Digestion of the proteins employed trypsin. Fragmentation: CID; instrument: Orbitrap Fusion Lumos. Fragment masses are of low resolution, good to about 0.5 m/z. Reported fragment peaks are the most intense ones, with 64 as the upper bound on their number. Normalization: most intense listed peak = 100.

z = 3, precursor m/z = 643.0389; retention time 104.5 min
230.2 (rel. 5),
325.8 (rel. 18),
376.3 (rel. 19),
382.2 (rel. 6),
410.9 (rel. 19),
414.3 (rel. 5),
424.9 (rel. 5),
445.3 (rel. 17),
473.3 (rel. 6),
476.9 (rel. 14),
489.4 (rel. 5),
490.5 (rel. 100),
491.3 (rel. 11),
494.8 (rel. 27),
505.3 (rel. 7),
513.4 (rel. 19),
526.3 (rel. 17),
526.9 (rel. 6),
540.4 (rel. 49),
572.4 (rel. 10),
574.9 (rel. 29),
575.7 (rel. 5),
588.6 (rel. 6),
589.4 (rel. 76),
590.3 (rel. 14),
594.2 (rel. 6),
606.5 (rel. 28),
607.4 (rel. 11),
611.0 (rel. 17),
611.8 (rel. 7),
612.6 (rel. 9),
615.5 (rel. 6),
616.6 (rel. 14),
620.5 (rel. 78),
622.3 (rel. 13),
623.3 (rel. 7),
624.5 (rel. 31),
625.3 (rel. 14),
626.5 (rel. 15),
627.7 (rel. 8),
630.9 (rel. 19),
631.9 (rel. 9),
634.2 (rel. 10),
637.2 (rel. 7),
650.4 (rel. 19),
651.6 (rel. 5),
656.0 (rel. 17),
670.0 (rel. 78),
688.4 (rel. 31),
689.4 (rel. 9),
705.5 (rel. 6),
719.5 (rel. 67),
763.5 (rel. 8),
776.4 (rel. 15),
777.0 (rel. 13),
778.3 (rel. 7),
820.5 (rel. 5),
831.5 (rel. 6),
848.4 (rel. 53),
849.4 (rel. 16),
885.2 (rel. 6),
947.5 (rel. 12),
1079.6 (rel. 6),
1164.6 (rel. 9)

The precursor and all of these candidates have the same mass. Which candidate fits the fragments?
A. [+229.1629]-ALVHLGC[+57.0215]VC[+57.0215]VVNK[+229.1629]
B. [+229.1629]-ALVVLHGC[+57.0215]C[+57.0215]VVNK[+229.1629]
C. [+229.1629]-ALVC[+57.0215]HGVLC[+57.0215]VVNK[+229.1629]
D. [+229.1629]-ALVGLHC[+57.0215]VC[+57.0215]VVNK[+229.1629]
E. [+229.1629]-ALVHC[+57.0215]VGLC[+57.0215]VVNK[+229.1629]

A

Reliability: 99%
Annotated peaks:
325.8  b4++
376.3  y1
382.2  b5++
410.9  b6++
414.3  b2
424.9  y5++
473.3  y2-NH3
490.5  y2 or b7++
505.3  y11+++
513.4  b3
540.4  b8++
572.4  y3-NH3
589.4  y3
590.3  y3 M+1
620.5  b9++
637.2  p-H2O+++
650.4  b4
651.6  b4 M+1
670.0  b10++
688.4  y4
689.4  y4 M+1
719.5  b11++
763.5  b5
776.4  b12++
820.5  b6
831.5  y5-NH3
848.4  y5
849.4  y5 M+1
947.5  y6
1079.6  b8
1164.6  y8